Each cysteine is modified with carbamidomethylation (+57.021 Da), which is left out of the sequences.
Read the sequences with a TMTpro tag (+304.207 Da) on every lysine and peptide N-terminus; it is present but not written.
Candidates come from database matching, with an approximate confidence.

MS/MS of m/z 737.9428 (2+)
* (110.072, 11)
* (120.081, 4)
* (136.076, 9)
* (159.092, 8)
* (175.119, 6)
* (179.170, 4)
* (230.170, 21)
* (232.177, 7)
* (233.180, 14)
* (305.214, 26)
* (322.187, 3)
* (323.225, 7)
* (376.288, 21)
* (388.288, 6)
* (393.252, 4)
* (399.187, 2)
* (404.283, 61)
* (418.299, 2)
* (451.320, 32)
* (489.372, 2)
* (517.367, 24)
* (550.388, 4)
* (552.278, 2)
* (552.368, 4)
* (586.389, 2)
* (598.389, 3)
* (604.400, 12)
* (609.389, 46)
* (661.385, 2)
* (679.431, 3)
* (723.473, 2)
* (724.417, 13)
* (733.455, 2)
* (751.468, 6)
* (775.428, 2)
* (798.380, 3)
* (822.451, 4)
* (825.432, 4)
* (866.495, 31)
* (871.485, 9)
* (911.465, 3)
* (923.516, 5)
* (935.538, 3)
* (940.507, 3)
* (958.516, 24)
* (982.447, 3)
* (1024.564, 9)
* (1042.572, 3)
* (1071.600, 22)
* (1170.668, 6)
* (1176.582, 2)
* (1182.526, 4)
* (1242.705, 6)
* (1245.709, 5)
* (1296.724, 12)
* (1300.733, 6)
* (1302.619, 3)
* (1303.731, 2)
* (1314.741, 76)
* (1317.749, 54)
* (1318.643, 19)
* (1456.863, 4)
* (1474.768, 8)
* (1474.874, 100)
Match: VISFDGTK
Confidence: almost certain, 99%
Modifications: only the fixed ones
Formula: C55[13C]14H113N11[15N]4O19
Calculated monoisotopic mass: 1473.8688 Da
Error: +1.5 ppm
Share of listed intensity explained: 57%
From protein: Protein canopy homolog 2 isoform X1 (CNPY2, A0A9F3QSA5)
Protein positions: 132-139
Protein's organism: Python bivittatus
Neutral mass: 1473.871 Da
Stretches of unproven order: none
Peaks accounted for:
120.08	imm(F)
305.21	intact tag
376.29	a1
404.28	b1
451.32	y1
489.37	a2
517.37	b2
552.37	y2
586.39	b3-H2O
604.40	b3
609.39	y3
723.47	a4
724.42	y4
733.46	b4-H2O
751.47	b4
866.50	b5
871.49	y5
923.52	b6
940.51	y6-H2O
958.52	y6
1024.56	b7
1071.60	y7
1474.87	p

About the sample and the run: Taxon: Python bivittatus. Sample details: material: heart ventricle tissue; mixed: pooled feeding timepoints (TMT multiplex). Proteolysis: trypsin. The mass spectrometer was Q Exactive HF-X. Processing: isotope clusters collapsed and converted to charge 1; other peaks left as measured.